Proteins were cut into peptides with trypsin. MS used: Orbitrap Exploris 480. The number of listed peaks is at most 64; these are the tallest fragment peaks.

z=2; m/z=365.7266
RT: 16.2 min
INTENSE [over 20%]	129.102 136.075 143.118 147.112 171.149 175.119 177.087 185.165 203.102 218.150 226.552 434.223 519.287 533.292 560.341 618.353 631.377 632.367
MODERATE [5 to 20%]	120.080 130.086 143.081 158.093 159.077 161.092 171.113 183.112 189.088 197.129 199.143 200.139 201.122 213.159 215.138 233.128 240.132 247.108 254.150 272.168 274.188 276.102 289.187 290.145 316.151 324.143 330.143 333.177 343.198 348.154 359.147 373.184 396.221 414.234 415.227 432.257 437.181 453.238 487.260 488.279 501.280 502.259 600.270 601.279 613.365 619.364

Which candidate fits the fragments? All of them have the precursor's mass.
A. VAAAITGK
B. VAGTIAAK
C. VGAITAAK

B - VAGTIAAK. Matched ions (b and y): 4 for A, 6 for B and 4 for C.

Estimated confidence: 0.98
Matched peaks: 129.102 y1-H2O | 143.118 a2 | 218.150 y2 | 631.377 y7 | 147.112 y1 | 560.341 y6 | 171.113 b2 | 289.187 y3 | 130.086 y1-NH3 | 200.139 a3 | 343.198 internal-AGTI | 201.122 y2-NH3 | 613.365 y7-H2O